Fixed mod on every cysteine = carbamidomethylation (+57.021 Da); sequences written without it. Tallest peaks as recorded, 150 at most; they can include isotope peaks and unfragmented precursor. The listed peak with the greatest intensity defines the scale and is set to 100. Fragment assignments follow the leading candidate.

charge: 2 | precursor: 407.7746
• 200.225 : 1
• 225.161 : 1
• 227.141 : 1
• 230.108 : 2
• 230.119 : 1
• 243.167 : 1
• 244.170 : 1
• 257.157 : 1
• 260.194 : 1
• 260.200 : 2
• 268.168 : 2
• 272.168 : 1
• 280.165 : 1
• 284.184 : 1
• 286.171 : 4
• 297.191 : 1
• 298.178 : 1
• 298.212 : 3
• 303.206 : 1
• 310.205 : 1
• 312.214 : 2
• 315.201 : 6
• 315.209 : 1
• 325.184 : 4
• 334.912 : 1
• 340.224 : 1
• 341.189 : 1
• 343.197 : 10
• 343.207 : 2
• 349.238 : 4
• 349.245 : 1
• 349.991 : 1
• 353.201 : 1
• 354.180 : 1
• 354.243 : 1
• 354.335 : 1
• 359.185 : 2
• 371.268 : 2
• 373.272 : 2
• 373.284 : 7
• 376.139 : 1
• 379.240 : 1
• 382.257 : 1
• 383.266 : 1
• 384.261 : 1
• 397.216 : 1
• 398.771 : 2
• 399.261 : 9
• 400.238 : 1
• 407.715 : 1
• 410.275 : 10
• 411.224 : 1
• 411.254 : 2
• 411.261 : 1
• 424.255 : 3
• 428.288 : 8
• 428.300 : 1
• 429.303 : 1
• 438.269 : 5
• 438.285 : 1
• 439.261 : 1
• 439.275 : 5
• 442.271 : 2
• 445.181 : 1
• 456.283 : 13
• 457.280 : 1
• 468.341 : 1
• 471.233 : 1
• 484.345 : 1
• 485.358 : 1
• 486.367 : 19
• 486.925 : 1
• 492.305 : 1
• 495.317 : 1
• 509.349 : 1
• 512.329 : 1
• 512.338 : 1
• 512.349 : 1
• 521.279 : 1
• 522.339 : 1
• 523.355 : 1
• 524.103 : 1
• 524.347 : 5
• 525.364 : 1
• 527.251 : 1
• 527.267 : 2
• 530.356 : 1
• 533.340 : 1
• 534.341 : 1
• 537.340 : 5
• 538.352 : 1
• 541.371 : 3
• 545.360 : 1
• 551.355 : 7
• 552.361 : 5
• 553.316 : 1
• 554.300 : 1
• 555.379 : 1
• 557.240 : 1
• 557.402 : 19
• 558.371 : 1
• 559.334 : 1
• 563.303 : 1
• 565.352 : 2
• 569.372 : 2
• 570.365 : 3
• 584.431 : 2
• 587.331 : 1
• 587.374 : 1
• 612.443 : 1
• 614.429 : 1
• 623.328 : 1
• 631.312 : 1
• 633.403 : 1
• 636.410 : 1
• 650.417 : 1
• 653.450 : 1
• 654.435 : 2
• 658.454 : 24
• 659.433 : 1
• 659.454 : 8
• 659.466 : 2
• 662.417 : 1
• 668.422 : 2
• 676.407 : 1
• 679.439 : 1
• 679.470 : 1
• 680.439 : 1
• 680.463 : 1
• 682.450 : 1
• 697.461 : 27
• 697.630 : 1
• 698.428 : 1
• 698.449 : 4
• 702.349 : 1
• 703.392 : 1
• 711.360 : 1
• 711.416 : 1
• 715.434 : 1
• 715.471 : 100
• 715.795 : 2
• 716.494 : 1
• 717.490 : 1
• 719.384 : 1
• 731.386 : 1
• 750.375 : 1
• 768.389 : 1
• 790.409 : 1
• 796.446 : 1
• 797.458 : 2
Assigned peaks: 260.200 y2; 373.284 y3; 486.367 y4; 557.402 y5; 658.454 y6; 715.471 y7; 442.271 b5; 668.422 b7; 697.461 y7-H2O; 698.449 y7-NH3; 349.238 y7-H2O^2; 424.255 b5-H2O; 537.340 b6-H2O; 650.417 b7-H2O; 398.771 precursor-H2O^2; 399.261 precursor-NH3^2; 298.212 internal ALI; 343.197 internal GTAL; 659.454 y6 iso1
Putative peptide: VGTALILK
Estimated confidence: 99%
Modified residues: none | Monoisotopic mass: 813.5324 Da | Intensity explained: 55% | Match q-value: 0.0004 | Organism: Chryseobacterium nematophagum | Measured neutral mass: 813.535 Da | Residues whose order the peaks leave open: none

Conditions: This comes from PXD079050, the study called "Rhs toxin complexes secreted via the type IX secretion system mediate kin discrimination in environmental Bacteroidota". Derived from Chryseobacterium nematophagum. For digestion, trypsin was used. Tandem mass spectra were obtained on timsTOF HT.